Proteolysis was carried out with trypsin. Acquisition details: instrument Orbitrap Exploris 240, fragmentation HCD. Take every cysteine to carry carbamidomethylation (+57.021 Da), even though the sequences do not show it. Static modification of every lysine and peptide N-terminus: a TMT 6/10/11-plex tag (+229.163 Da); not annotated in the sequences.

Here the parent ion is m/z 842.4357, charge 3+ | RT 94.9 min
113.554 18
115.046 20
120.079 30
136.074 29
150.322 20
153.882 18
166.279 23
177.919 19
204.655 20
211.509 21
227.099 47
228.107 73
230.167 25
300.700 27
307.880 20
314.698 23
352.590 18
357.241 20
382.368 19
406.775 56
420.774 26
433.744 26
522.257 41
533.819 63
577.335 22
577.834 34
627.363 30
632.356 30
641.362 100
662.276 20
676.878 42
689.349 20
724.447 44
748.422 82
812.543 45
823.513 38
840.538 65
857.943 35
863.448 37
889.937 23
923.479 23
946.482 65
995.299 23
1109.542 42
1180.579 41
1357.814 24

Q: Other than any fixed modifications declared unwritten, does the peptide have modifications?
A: Yes, the peptide carries oxidation on M12.

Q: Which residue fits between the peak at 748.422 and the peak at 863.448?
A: The residue matching the gap of 115.026 is aspartate (D), residue mass 115.027.

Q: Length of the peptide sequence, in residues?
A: The peptide is 19 residues long.

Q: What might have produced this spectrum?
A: IRELVPESQAYM[+15.9949]DLLAFER [99%]

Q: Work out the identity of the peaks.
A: 120.079 = immonium F | 136.074 = immonium Y | 227.099 = int. PE | 230.167 = whole tag | 314.698 = b3++ | 420.774 = b5++ | 522.257 = y4 | 533.819 = b7++ | 577.335 = b8++ | 632.356 = b9-H2O++ | 641.362 = b9++ | 676.878 = b10++ | 724.447 = b4-NH3 | 748.422 = y6 | 812.543 = a5 | 823.513 = b5-NH3 | 840.538 = b5 | 863.448 = y7 | 946.482 = y8-CH4SO | 1109.542 = y9-CH4SO | 1180.579 = y10-CH4SO

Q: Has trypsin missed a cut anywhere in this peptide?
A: 1: after R2.